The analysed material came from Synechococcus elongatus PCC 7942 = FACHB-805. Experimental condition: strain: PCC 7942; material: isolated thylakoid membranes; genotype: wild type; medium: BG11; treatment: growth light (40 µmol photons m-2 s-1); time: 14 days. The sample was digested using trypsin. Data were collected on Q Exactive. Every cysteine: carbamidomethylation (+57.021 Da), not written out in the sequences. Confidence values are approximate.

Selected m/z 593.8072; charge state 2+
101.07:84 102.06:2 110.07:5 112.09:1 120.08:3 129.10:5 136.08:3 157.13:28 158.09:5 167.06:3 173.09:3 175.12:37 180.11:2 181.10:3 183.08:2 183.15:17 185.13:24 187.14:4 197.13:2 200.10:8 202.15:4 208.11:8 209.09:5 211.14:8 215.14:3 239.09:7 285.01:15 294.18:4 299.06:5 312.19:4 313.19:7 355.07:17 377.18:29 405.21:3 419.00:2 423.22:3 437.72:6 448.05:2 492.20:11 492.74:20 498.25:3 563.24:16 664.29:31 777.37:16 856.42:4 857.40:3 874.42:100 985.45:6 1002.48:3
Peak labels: y8 874.42, immonium Q 101.07, y1 175.12, y6 664.29, y3 377.18, a2 157.13, b2 185.13, y9-18^2+ 492.74, internal PL-28 183.15, y5 563.24, y7 777.37, y4 492.20, internal AQ 200.10, internal PL 211.14, b3 313.19, y9-17 985.45, y8^2+ 437.72, y1-17 158.09, internal PLT 312.19, y8-18 856.42, internal LT-28 187.14, internal PLT-18 294.18, internal LT 215.14, internal TA 173.09, internal PLTAD 498.25, y8-17 857.40, y9 1002.48, internal LT-18 197.13, immonium R-17 112.09
Candidates:
* LAQPLTADSDR	very high
Theoretical neutral mass: 1185.5990 Da | Cleavages seen: 8 of 10 | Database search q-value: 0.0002 | Organism: Synechococcus elongatus | Precursor neutral mass: 1185.600 Da | Order not fixed by the main ion series: L1-A2, S9-D10